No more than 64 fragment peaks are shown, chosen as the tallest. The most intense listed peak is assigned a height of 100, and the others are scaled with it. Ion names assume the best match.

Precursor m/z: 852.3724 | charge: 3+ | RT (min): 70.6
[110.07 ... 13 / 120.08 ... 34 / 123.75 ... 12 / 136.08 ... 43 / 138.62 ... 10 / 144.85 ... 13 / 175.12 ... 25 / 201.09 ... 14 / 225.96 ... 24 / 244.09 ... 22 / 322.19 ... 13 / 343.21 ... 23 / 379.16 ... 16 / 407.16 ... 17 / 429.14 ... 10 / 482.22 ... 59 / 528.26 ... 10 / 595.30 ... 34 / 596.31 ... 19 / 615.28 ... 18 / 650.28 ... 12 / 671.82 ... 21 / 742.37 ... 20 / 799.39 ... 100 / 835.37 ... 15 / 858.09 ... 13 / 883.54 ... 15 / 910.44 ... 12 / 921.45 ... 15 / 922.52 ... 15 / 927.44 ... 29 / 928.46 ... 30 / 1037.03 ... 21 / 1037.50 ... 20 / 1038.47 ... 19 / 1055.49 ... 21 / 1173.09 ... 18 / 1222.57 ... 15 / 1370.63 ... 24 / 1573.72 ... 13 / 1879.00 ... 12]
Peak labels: 175.12 -> y1+ +R, 322.19 -> y2+ +F, 482.22 -> y3+ +C(cam), 595.30 -> y4+ +I, 742.37 -> y5+ +F, 799.39 -> y6+ +G, 927.44 -> y7+ +Q, 1055.49 -> y8+ +Q, 528.26 -> y8++, 650.28 -> y10++ +ED, 1370.63 -> y11+ +A, 244.09 -> b3+ +GDA, 407.16 -> b4+ +Y, 910.44 -> y7-NH3+, 1038.47 -> y8-NH3+, 379.16 -> a4+, 201.09 -> internal-AE, 120.08 -> imm(F), 136.08 -> imm(Y)
Best hit: GDAYFNTGDLMAEDQQGFIC(cam)FR, probability 99%
Theoretical neutral mass: 2554.0893 Da
Precursor error: +2.4 ppm
Share of listed intensity explained: 59%
Cleavages seen: 12 of 21
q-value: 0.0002
Order not fixed by the main ion series: G1-A3, F5-M11, E13-D14

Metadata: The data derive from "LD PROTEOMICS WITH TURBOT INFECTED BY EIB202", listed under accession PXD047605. The sample was sourced from Scophthalmus maximus. Recorded for this sample: material: liver lipid droplets; time: 48 hours post-injection; treatment: PBS injection (control). The enzyme used for digestion was trypsin. Precursors were fragmented using HCD; instrument: Q Exactive HF.